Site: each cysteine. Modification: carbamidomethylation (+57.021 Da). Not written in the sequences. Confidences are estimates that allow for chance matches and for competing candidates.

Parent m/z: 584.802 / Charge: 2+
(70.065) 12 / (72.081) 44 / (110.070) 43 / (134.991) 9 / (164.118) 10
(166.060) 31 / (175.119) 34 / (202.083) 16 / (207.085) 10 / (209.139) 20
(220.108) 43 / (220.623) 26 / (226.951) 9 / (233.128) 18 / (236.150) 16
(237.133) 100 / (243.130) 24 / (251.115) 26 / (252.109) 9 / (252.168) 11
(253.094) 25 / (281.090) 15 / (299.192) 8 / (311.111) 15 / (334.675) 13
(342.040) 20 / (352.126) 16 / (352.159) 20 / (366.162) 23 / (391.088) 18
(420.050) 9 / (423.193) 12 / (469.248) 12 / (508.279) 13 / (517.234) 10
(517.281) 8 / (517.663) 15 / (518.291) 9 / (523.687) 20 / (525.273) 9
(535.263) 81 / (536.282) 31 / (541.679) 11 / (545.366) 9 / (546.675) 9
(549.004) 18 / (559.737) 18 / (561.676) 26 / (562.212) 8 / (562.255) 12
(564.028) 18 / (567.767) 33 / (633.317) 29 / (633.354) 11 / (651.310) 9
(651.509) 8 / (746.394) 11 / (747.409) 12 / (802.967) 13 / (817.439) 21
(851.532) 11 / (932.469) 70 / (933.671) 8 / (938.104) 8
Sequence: VHDALDTIER, confident
Modifications: none
Molecular formula: C49H81N15O18
Monoisotopic mass: 1167.5884 Da
Share of listed intensity explained: 45%
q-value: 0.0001
Protein match: Respiratory nitrate reductase subunit beta (narH, I3R9M8)
Location: 309-318
Organism: Haloferax mediterranei
Measured neutral mass: 1167.589 Da
Order not fixed by the main ion series: T7-E9
Fragment ions: 237.133 is b2 | 535.263 is y9 2+ | 932.469 is y8 | 72.081 is V immonium | 110.070 is H immonium | 175.119 is y1 | 536.282 is b5 | 633.317 is y5 | 253.094 is internal HD | 243.130 is internal IE | 817.439 is y7 | 352.159 is b3 | 209.139 is a2 | 423.193 is b4 | 746.394 is y6 | 651.310 is b6 | 518.291 is y4

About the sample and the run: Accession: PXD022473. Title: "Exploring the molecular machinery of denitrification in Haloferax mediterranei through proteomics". Material from Haloferax mediterranei ATCC 33500 was analysed. Conditions of this sample: strain: R-4 (ATCC 33500); material: membrane fraction (detergent micelles); genotype: wild type; treatment: anaerobic with 50 mM nitrate (denitrifying); time: 6 days anaerobic incubation; medium: 20% salt water with 0.5% yeast extract; extract: Triton X-100 solubilised membrane proteins; method: reversed-phase peptide LC, positive ESI QTOF, Auto MS/MS. Proteolytic enzyme: trypsin. Peptide fragmentation: CID.